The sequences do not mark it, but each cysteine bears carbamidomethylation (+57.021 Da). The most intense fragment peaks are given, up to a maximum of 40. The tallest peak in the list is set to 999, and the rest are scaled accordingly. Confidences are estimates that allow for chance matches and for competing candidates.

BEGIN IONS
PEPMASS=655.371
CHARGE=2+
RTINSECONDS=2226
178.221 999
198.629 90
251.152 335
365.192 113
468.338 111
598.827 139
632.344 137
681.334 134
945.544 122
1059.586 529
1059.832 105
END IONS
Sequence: LHNSLIGTK[GG]GR - 0.90
Modified residues: a diglycine remnant of ubiquitin on K9
Calculated monoisotopic mass: 1308.7262 Da
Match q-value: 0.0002
Protein: Vigilin (HDLBP, Q00341)
Marked peaks:
ion	m/z
b2	251.152
b3	365.192
y10²⁺	598.827
y5	632.344
y8	945.544
y9	1059.586

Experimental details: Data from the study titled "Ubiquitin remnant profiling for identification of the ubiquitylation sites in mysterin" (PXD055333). The specimen is from Homo sapiens. Recorded for this sample: strain: HEK293T; material: cells; genotype: mysterin RZ finger mutant (H4509A) overexpression; extract: K-ε-GG ubiquitin remnant peptide enrichment. Protease for the digest: trypsin. The measurements used Orbitrap Fusion Lumos as the mass spectrometer and HCD for fragmentation.